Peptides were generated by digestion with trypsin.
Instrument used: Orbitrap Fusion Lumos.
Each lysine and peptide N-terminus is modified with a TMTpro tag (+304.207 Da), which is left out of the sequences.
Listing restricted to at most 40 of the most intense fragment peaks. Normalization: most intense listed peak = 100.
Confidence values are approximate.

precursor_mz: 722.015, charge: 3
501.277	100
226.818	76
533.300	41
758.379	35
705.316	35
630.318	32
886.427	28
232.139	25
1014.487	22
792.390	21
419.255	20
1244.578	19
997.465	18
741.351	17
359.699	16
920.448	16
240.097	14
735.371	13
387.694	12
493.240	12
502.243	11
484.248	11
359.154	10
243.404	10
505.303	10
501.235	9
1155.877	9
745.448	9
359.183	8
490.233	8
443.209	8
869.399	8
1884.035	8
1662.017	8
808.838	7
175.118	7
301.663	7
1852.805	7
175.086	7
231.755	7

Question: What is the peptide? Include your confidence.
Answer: NNW(ox)GQTEQQQEPSAAR
Confidence: 0.90

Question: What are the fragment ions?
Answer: y1 at 175.118; int(QTE) at 359.154; b1 at 419.255; y5-NH3 at 484.248; y5 at 501.277; a2 at 505.303; b2 at 533.300; y6 at 630.318; b3 at 735.371; y7-NH3 at 741.351; y7 at 758.379; b4 at 792.390; y8-NH3 at 869.399; y8 at 886.427; b5 at 920.448; y9-NH3 at 997.465; y9 at 1014.487; y11 at 1244.578

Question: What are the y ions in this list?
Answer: y1, y5, y6, y7, y8, y9 and y11.

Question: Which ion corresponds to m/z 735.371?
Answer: m/z 735.371 is b3: the first 3 residues (NNW), charge 1+.

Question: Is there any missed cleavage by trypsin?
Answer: None.

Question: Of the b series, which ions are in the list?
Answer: b1, b2, b3, b4 and b5.